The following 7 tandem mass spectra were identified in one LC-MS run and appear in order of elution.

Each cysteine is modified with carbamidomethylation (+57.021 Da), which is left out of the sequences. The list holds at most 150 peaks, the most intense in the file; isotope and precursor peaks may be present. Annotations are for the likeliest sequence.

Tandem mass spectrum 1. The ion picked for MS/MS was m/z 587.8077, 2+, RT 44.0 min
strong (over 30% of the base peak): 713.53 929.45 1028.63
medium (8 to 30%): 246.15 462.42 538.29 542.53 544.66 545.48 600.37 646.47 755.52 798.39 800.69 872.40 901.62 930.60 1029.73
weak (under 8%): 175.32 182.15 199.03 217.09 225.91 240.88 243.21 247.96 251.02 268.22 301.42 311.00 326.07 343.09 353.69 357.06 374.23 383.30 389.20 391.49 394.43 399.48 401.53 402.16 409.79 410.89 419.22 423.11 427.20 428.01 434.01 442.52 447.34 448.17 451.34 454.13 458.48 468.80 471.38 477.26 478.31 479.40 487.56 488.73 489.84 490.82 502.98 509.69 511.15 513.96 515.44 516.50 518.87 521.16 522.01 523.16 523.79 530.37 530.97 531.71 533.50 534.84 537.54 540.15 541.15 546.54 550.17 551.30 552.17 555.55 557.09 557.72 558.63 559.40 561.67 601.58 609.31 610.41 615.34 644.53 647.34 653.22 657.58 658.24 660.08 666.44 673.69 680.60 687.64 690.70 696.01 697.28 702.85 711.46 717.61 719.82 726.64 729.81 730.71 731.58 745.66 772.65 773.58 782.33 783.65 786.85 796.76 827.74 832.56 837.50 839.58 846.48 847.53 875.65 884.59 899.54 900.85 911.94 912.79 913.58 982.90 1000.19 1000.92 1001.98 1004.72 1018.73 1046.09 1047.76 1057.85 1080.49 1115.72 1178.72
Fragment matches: 246.15 [y2 +VK]; 462.42 [y4 +SE]; 832.56 [y7 +QEL]; 471.38 [b4]; 600.37 [b5 +E]; 713.53 [b6 +L]; 800.69 [b7 +S]; 929.45 [b8 +E]; 1028.63 [b9 +V]; 901.62 [a8]; 930.60 [b8 iso1]; 1029.73 [b9 iso1]
Top candidate: RGEQELSEVK
How sure: 0.99
Protein match: Neutral amino acid transporter A (SLC1A4, A2VDL4)
Protein's organism: Bos taurus

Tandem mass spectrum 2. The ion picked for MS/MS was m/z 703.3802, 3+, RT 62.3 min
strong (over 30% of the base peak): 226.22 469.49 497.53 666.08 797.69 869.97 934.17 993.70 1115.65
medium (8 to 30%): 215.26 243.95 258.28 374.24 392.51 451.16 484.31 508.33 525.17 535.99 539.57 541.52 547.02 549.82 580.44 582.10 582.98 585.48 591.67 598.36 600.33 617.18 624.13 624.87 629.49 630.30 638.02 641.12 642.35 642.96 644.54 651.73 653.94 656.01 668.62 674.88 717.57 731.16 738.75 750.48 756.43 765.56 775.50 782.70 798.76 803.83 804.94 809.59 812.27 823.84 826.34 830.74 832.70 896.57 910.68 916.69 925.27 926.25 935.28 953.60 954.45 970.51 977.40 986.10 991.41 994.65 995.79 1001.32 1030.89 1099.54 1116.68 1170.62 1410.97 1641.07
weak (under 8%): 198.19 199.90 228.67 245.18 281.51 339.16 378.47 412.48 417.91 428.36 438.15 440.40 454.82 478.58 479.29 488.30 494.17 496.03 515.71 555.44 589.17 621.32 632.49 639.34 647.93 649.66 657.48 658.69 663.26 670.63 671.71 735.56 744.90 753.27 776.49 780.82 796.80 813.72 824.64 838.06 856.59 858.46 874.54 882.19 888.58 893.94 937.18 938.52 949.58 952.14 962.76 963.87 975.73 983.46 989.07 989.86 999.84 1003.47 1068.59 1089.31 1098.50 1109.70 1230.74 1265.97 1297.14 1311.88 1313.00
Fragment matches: 469.49 [y4]; 797.69 [y7 +VTQ]; 896.57 [y8 +V]; 993.70 [y9 +P]; 497.53 [y9 2+]; 934.17 [y16 2+]; 666.08 [y17 3+ +K]; 484.31 [b4]; 598.36 [b5 +N]; 826.34 [b7 +NN]; 1115.65 [b9 +CE]; 1311.88 [b11 +PV]; 1410.97 [b12 +V]; 226.22 [y2-H2O]; 798.76 [y7 iso1]; 994.65 [y9 iso1]; 1116.68 [b9 iso1]
Top candidate: IKELNNNCEPVVTQPKPK
How sure: 0.99
Protein match: Heat shock protein 105 kDa (HSPH1, Q0IIM3)
Protein's organism: Bos taurus

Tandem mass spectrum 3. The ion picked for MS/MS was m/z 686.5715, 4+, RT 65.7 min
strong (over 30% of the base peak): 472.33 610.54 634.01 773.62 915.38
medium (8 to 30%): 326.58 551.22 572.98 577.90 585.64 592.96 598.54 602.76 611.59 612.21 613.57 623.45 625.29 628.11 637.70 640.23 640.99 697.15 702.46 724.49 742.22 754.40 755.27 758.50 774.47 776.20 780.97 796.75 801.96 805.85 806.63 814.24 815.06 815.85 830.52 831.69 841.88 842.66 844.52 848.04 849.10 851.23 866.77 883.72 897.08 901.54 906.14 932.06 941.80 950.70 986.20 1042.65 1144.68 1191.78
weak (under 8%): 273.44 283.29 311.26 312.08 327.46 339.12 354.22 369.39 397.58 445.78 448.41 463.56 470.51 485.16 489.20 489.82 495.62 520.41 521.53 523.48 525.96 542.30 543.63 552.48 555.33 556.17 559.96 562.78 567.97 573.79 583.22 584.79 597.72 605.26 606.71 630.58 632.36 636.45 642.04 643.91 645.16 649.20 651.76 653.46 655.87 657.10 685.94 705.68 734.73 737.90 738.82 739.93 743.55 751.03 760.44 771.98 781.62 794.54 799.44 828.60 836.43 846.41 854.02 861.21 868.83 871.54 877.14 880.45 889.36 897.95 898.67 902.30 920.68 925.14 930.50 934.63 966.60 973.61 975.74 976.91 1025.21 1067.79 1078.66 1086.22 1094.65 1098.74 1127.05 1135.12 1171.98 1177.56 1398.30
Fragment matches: 472.33 [y4]; 702.46 [y6 +ET]; 773.62 [y7 +A]; 844.52 [y8 +A]; 915.38 [y9 +A]; 851.23 [b17 2+]; 950.70 [b19 2+ +QA]; 986.20 [b20 2+ +A]; 806.63 [b16-H2O 2+]; 906.14 [b18-H2O 2+]; 774.47 [y7 iso1]
Top candidate: AEGAGTEEEGTPKENEAQAAAETPEVK
How sure: 0.90
Protein match: Brain acid soluble protein 1 (BASP1, P80724)
Protein's organism: Bos taurus

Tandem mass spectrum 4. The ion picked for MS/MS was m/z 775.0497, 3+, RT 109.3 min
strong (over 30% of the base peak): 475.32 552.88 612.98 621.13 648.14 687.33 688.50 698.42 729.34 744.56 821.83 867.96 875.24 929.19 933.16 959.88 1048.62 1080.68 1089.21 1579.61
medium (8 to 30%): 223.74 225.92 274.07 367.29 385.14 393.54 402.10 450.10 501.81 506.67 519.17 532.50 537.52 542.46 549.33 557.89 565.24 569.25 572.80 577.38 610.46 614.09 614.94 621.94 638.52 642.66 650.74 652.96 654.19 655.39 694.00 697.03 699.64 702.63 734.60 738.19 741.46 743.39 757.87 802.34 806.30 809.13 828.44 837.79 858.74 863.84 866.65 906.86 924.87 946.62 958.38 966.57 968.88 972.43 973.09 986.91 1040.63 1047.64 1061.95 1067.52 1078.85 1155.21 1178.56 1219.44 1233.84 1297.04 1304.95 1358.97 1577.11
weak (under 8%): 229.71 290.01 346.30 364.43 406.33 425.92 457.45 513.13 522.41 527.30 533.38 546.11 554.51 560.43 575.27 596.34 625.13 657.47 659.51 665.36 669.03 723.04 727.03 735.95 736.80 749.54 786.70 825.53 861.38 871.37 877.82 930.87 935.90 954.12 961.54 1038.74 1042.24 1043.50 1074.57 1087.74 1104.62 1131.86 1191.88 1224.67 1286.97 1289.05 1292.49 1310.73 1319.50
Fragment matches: 346.30 [y3 +QAK]; 475.32 [y4 +E]; 687.33 [y6 +LV]; 744.56 [y7 +G]; 1104.62 [y11]; 552.88 [y11 2+]; 596.34 [y12 2+ +S]; 961.54 [y20 2+]; 402.10 [b4]; 802.34 [b8]; 1219.44 [b13]; 610.46 [b13 2+]; 1579.61 [b17]; 924.87 [b20 2+ +GLV]; 1089.21 [b23 2+ +EQA]; 385.14 [b4-NH3]; 871.37 [b9-H2O]; 972.43 [b10-H2O]; 1043.50 [b11-H2O]; 557.89 [b12-H2O 2+]; 665.36 [b15-H2O 2+]; 866.65 [b19-H2O 2+]; 875.24 [y8 or b19 2+]; 1047.64 [y10 or y22 2+]
Top candidate: QTTAPATMSTAASGATMGLVEQAK
How sure: 0.90
Protein match: Calcium/calmodulin-dependent protein kinase type II subunit beta (CAMK2B, Q3MHJ9)
Protein's organism: Bos taurus

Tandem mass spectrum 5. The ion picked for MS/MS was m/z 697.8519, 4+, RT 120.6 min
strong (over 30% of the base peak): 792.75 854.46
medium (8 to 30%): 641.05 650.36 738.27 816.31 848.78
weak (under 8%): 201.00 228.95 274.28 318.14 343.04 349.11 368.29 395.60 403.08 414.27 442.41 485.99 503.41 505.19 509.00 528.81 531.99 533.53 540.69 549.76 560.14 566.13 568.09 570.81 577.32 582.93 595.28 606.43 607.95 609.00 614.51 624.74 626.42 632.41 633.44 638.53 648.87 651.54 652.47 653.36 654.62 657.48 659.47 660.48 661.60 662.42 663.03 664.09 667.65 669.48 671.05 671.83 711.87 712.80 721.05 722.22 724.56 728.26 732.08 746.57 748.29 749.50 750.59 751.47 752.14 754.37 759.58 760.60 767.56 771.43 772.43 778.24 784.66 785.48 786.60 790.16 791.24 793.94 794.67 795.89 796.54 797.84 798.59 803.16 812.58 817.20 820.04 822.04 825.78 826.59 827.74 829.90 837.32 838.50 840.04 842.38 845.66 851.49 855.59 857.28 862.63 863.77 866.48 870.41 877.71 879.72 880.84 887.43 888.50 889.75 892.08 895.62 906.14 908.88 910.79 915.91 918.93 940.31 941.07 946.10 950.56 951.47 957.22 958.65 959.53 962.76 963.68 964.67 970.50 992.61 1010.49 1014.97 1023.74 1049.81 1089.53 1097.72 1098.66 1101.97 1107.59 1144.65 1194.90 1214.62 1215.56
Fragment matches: 607.95 [y10 2+]; 738.27 [y19 3+]; 816.31 [y21 3+ +AY]; 854.46 [y22 3+ +N]; 414.27 [b4]; 958.65 [b17 2+]; 201.00 [a2]; 792.75 [y13 2+ or y20 3+]
Top candidate: DINAYNGEEPTEKLPFPIIDDKNR
How sure: 0.98
Protein match: Peroxiredoxin-6 (PRDX6, O77834)
Protein's organism: Bos taurus

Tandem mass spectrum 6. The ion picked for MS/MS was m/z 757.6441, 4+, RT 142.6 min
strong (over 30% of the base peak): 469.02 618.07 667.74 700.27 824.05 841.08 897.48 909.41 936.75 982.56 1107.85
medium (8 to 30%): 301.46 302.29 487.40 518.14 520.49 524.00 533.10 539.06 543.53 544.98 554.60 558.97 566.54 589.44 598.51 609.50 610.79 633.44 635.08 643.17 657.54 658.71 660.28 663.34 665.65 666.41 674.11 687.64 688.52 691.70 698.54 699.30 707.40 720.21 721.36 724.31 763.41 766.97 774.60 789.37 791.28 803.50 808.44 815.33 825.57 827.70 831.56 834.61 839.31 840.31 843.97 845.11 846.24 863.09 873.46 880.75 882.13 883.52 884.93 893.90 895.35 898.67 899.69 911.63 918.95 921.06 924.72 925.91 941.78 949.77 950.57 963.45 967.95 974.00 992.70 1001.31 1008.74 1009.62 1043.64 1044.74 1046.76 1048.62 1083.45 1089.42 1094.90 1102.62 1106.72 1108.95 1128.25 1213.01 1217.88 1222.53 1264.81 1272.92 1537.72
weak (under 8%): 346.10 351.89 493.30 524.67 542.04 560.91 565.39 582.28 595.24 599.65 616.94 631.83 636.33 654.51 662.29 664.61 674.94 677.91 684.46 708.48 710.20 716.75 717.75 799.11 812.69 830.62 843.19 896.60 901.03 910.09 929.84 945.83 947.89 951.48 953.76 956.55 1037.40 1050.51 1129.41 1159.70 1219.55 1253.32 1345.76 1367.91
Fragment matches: 609.50 [y5]; 710.20 [y6 +T]; 839.31 [y7 +E]; 936.75 [y8 +P]; 469.02 [y8 2+]; 618.07 [y11 2+ +GLK]; 667.74 [y12 2+ +V]; 774.60 [y14 2+ +TI]; 824.05 [y15 2+ +V]; 880.75 [y16 2+ +I]; 909.41 [y17 2+ +G]; 791.28 [b14 2+]; 897.48 [b16 2+ +IV]; 925.91 [b17 2+ +G]; 982.56 [b18 2+ +L]; 1046.76 [b19 2+ +K]; 841.08 [b23 3+]
Top candidate: WYDAKEASMEGIVTIVGLKPETTYAVR
How sure: 0.99

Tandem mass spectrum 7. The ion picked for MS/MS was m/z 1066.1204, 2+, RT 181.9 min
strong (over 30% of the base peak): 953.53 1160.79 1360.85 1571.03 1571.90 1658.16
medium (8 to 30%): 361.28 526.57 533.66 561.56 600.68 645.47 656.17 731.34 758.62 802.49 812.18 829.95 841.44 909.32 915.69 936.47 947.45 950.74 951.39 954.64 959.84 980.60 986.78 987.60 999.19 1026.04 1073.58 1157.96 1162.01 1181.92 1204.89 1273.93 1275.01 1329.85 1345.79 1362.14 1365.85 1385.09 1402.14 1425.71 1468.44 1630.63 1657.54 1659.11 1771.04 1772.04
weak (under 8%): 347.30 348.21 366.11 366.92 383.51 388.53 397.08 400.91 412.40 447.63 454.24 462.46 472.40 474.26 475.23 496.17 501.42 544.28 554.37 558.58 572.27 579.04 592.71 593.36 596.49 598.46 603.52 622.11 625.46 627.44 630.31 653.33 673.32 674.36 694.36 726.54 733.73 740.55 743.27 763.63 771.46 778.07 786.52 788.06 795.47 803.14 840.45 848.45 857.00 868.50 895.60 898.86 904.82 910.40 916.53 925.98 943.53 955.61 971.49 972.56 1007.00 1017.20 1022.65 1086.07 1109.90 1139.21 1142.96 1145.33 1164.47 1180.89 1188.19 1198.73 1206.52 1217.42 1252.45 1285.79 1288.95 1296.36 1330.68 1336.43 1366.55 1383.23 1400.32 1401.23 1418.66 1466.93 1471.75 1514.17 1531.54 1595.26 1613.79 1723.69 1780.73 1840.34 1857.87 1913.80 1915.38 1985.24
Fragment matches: 388.53 [y4]; 501.42 [y5 +L]; 600.68 [y6 +V]; 731.34 [y7 +M]; 802.49 [y8 +A]; 915.69 [y9 +L]; 986.78 [y10 +A]; 1073.58 [y11 +S]; 1160.79 [y12 +S]; 1273.93 [y13 +I]; 1360.85 [y14 +S]; 1571.03 [y16 +PL]; 1658.16 [y17 +S]; 829.95 [y17 2+]; 1771.04 [y18 +I]; 959.84 [y19 2+ +F]; 361.28 [b3 +NVF]; 474.26 [b4 +I]; 561.56 [b5 +S]; 771.46 [b7 +PL]; 1329.85 [b13]; 1985.24 [b20]; 950.74 [y19-H2O 2+]; 544.28 [b5-NH3]; 840.45 [b8-H2O]; 841.44 [b8-NH3]; 953.53 [b9-H2O]; 1198.73 [b12-H2O]; 916.53 [y9 iso1]; 987.60 [y10 iso1]; 1275.01 [y13 iso1]; 1330.68 [b13 iso1]; 1571.90 [y16 iso1]; 1659.11 [y17 iso1]; 1772.04 [y18 iso1]
Top candidate: NVFISPLSISSALAMVLLGAK
How sure: 0.99
Protein match: Serpin B6 (SERPINB6, O02739)
Protein's organism: Bos taurus

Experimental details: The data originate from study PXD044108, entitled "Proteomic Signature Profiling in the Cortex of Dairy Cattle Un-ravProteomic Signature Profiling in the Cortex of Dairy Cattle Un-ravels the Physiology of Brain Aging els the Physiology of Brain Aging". The sample derives from Bos taurus. Sample conditions: material: brain cortex; health: healthy; treatment: adult (7-12 years). The proteins underwent trypsin digestion. Instrument and fragmentation method: LTQ Orbitrap, CID. MS2 resolution: low (0.5 m/z tolerance).